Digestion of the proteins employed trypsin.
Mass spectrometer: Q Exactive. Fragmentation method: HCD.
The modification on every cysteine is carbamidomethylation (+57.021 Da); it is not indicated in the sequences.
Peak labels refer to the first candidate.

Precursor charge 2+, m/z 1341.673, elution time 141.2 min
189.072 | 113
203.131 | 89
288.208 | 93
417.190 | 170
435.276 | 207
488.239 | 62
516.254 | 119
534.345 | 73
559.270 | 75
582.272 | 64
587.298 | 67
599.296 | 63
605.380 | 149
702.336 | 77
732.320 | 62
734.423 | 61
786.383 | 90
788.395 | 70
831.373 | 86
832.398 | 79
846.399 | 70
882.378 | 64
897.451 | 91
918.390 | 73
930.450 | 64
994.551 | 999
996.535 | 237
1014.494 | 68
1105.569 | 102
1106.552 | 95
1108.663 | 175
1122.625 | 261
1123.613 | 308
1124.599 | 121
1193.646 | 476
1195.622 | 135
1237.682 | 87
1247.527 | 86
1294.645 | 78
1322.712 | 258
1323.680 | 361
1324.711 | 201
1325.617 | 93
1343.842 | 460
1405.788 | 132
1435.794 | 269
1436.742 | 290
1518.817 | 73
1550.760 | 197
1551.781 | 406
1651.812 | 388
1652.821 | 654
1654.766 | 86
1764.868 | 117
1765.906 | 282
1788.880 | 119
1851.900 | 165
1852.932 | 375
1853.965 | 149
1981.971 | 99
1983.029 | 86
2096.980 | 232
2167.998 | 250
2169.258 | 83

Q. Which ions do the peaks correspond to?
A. {"y2": 288.208, "y3": 435.276, "y4": 534.345, "y5": 605.380, "y6": 734.423, "y8": 994.551, "y9": 1122.625, "y10": 1193.646, "y11": 1322.712, "y12": 1435.794, "y13": 1550.760, "y14": 1651.812, "b2": 189.072, "b4": 417.190, "b5": 516.254, "b6": 587.298, "b8": 831.373, "b9": 918.390, "b12": 1247.527, "y9-NH3": 1105.569, "y14 isotope": 1652.821}

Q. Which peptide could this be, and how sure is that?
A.
  GMLDVADESLTDLEAQPYEAVFLR (0.99)

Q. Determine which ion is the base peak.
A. It is y8 at m/z 994.551: the last 8 residues (PYEAVFLR), charge 1+.

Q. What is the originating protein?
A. Endoplasmic reticulum protein SC65 (P3H4, Q92791), residues 187 to 210.

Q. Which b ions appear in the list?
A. b2, b4, b5, b6, b8, b9 and b12.

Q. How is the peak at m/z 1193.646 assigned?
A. That peak, m/z 1193.646, is y10: the last 10 residues (AQPYEAVFLR), charge 1+.